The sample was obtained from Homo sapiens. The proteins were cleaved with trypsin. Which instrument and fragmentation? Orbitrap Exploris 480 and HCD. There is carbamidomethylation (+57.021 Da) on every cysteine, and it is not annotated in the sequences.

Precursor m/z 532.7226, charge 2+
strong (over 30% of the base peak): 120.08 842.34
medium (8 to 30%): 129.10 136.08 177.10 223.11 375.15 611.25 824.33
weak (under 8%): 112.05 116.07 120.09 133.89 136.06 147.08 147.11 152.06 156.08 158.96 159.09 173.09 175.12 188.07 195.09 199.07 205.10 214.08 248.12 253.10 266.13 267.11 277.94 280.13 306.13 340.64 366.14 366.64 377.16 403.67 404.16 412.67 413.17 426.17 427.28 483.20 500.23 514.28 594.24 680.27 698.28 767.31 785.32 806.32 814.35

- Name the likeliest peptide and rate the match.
  1. HGSGSGQSSGFG [almost certain, 99%]

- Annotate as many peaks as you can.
  223.11 y2
280.13 y3
195.09 b2
426.17 b5
483.20 b6
611.25 b7
306.13 b7^2+
698.28 b8
785.32 b9
842.34 b10
205.10 y2-H2O
680.27 b8-H2O
340.64 b8-H2O^2+
767.31 b9-H2O
824.33 b10-H2O
412.67 b10-H2O^2+
413.17 b10-NH3^2+
814.35 a10
120.08 immonium F

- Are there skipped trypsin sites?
  Zero.